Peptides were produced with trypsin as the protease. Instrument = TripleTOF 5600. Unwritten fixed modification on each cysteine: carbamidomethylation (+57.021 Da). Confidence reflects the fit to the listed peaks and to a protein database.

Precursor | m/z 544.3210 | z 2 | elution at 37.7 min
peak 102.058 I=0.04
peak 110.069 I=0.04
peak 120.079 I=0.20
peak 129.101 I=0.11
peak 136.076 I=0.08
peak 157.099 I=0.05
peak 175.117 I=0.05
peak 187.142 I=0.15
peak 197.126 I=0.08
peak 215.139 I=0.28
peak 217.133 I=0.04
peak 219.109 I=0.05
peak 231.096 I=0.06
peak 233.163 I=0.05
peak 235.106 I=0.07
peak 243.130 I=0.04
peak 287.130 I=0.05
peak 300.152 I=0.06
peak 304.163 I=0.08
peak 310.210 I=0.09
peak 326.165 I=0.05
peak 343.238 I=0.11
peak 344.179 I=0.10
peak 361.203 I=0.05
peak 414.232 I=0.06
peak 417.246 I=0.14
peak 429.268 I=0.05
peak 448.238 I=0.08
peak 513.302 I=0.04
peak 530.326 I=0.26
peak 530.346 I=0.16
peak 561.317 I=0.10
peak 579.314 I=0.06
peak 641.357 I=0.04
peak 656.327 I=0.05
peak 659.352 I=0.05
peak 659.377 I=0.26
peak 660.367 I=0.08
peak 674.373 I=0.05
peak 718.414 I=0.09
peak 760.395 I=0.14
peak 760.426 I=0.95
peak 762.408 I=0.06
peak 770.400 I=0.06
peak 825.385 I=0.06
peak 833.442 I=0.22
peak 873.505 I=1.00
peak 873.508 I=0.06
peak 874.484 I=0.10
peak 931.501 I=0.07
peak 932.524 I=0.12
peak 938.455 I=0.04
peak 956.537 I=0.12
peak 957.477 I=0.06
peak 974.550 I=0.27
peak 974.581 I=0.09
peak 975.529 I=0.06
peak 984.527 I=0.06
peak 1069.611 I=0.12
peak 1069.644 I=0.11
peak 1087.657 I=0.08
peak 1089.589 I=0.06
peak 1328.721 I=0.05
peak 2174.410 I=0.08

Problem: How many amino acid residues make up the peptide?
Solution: 9 residues.

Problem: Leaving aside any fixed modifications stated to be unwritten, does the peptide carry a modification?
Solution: None.

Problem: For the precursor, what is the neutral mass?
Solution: (m/z − 1.00728) × 2 = 1086.627 Da.

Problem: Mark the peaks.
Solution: 175.117 y1 | 187.142 a2 | 197.126 b2-H2O | 215.139 b2 | 231.096 internal TE | 287.130 y2-NH3 | 304.163 y2 | 310.210 b3-H2O | 344.179 internal LTE | 417.246 y3 | 429.268 b4 | 513.302 y4-NH3 | 530.326 y4 | 641.357 y5-H2O | 659.377 y5 | 760.426 y6 | 873.505 y7 | 956.537 y8-H2O | 974.550 y8

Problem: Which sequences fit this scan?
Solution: LTLTELIER
Confidence: 99%